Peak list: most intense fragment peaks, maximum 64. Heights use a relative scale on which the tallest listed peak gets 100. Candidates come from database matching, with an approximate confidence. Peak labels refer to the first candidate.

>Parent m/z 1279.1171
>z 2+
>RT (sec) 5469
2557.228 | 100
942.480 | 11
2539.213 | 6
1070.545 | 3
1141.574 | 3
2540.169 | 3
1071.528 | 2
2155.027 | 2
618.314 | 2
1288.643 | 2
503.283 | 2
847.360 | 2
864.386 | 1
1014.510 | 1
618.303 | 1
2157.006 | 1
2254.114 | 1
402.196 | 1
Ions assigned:
503.283 y4
942.480 y8
1070.545 y10 +GA
1141.574 y11 +A
1288.643 y12 +F
2155.027 y20
2254.114 y21 +V
402.196 b4
864.386 b8
847.360 b8-NH3
Candidate peptides:
* STNVSNNFGSFLFAGAPLDNDQIK picked at isotope +1 [moderate]

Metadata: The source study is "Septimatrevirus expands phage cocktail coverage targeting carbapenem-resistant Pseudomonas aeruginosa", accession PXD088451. Proteins were digested with trypsin. MS instrument: timsTOF HT.